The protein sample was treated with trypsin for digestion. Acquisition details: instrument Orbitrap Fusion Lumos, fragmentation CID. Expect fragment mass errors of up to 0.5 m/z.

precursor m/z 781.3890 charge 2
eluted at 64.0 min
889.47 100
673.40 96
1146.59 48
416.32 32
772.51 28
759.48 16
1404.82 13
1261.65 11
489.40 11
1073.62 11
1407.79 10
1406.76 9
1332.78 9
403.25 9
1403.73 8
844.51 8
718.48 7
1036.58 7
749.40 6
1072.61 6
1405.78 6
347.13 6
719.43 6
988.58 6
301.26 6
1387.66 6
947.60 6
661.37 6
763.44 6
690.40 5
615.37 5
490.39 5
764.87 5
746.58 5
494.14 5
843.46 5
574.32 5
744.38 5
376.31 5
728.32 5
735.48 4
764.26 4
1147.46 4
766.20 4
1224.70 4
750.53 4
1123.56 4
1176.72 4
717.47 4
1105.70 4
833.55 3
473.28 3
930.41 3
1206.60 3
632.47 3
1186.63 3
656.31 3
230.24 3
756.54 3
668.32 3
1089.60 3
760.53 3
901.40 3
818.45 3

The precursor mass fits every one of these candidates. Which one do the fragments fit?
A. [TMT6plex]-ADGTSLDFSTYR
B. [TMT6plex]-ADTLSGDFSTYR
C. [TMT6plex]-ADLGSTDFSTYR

A, namely [TMT6plex]-ADGTSLDFSTYR. Matched fragment ions of the b and y series: 16 for A, 11 for B and 10 for C.

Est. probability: 0.99
What each peak is: 301.26 -> b1 | 416.32 -> b2 | 473.28 -> b3 | 574.32 -> b4 | 656.31 -> y5-17 | 661.37 -> b5 | 673.40 -> y5 | 756.54 -> b6-18 | 772.51 -> prec-18^2+ | 889.47 -> b7 | 988.58 -> y8 | 1036.58 -> b8 | 1072.61 -> y9-17 | 1089.60 -> y9 | 1105.70 -> b9-18 | 1123.56 -> b9 | 1146.59 -> y10 | 1147.46 -> y10 isotope | 1206.60 -> b10-18 | 1224.70 -> b10 | 1261.65 -> y11 | 1387.66 -> b11